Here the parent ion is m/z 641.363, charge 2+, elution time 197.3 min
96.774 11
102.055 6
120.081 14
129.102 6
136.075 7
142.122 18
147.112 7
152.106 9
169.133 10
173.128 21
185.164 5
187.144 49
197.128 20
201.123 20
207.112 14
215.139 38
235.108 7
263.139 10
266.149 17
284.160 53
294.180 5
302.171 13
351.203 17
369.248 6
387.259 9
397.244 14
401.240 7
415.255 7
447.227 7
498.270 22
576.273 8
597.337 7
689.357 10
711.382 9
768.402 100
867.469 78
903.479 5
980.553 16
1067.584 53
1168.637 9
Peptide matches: {"LTSLVGNVFGFK": "favoured", "LTSIVGNVFGFK": "outside chance"}
The I/L forms fit the peaks equally well.
Interpreted peaks for the leading candidate: 768.402 (y(7)), 867.469 (y(8)), 1067.584 (y(10)), 284.160 (b(3)-H2O), 187.144 (a(2)), 215.139 (b(2)), 498.270 (y(4)), 173.128 (internal-SL-CO), 197.128 (b(2)-H2O), 201.123 (internal-SL), 351.203 (y(3)), 980.553 (y(9)), 397.244 (b(4)-H2O), 120.081 (imm F), 302.171 (b(3)), 387.259 (a(4)), 1168.637 (y(11)), 711.382 (y(6)), 415.255 (b(4)), 401.240 (internal-TSLV), 597.337 (y(5)), 147.112 (y(1)), 129.102 (y(1)-H2O), 294.180 (y(2))

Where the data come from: The sample: organism: Synechococcus; treatment: cyanophage infection. Digestion protease: trypsin. Fragmentation: HCD; instrument: Q Exactive.